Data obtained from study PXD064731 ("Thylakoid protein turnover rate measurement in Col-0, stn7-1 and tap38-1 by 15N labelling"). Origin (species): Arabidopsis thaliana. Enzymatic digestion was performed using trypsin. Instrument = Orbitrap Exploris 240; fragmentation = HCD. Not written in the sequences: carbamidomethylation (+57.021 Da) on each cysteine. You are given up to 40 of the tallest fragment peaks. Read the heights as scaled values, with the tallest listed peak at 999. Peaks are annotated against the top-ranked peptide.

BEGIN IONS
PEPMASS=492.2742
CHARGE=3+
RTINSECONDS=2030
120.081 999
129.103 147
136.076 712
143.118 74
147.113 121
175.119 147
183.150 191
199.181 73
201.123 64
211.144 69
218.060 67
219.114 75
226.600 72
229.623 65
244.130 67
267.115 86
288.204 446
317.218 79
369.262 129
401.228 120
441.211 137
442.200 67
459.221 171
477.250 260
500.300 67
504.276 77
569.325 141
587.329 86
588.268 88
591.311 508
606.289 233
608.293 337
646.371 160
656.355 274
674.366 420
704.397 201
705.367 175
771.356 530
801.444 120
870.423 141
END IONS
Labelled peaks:
m/z 175.119: y(1) +R
m/z 288.204: y(2) +L
m/z 504.276: y(4) +TD
m/z 591.311: y(5) +S
m/z 704.397: y(6) +L
m/z 801.444: y(7) +P
m/z 401.228: y(7)++
m/z 369.262: b(3) +RVI
m/z 500.300: b(4) +M
m/z 587.329: b(5) +S
m/z 674.366: b(6) +S
m/z 244.130: y(4)-NH3++
m/z 120.081: b(2)-NH3++
m/z 569.325: b(5)-H2O
m/z 656.355: b(6)-H2O
m/z 646.371: a(6)
m/z 183.150: int. PL-CO
m/z 201.123: int. LS
m/z 211.144: int. PL
Best hit: RVIMSSPLSTDLR
Confidence: near certain, 99%
PTMs: none; Molecular formula: C62H111N19O20S; Calculated mass: 1473.7973 Da; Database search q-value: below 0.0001; Protein match: Large ribosomal subunit protein uL24z (RPL26A, P51414); Protein positions: 27-39; Neutral mass: 1473.801 Da; Order not fixed by the main ion series: R1-I3, T10-D11
Probably mixed in: KDNTFVYMCGLK [z=3] - y(1) 147.113, y(3) 317.218, b(4) 459.221, y(4) 477.250, b(5) 606.289, y(5) 608.293, y(6) 771.356, y(7) 870.423